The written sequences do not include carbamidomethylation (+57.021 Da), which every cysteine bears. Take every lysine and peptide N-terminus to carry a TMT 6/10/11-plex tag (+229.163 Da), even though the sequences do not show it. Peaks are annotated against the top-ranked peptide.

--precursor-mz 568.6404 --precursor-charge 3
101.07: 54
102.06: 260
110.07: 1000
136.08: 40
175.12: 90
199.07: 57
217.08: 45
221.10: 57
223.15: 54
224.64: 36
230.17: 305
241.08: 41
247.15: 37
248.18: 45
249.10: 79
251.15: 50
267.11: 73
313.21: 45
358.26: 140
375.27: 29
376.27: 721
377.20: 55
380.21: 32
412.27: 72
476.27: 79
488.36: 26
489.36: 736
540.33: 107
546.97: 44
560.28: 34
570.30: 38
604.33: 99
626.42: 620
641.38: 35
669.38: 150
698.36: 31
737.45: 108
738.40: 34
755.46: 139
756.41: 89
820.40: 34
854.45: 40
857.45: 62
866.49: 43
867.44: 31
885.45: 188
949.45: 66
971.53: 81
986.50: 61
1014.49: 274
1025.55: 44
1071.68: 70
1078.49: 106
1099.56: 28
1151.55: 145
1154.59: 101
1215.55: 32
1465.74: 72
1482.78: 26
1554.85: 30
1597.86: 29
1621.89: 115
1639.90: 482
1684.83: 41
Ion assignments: {"y1 +K": 376.27, "y2 +L": 489.36, "y3 +H": 626.42, "y4 +E": 755.46, "y6 +SE": 971.53, "b1 +M[Oxidation]": 377.20, "b2 +V": 476.27, "b3 +Q": 604.33, "b5 +ES": 820.40, "b6 +E": 949.45, "b7 +E": 1078.49, "b8 +H": 1215.55, "y1-H2O": 358.26, "y4-H2O": 737.45, "y5-H2O": 866.49, "b2-CH4SO": 412.27, "b3-CH4SO": 540.33, "b4-CH4SO": 669.38, "b5-CH4SO": 756.41, "b6-CH4SO": 885.45, "b7-CH4SO": 1014.49, "b8-CH4SO": 1151.55, "internal ES-H2O": 199.07, "internal ES": 217.08, "internal HL-CO": 223.15, "internal EH-H2O": 249.10, "internal HL": 251.15, "internal EH": 267.11, "imm(Q)": 101.07, "imm(E)": 102.06, "imm(H)": 110.07, "whole tag": 230.17}
What it could be:
* M[Oxidation]VQESEEHLK (0.99)
Backbone bonds with an ion: 9 of 9
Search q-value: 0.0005
From protein: nucleoside-diphosphate kinase (NEMVEDRAFT_v1g115087, A7SE67)
Location: 52-61
Taxon: Nematostella vectensis
Observed mass: 1702.899 Da
Order not fixed by the main ion series: none

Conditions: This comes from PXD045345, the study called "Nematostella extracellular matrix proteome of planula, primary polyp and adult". Organism(s): Nematostella vectensis. Sample conditions: material: decellularized mesoglea (extracellular matrix). Proteolytic enzyme: trypsin. The data come from Q Exactive.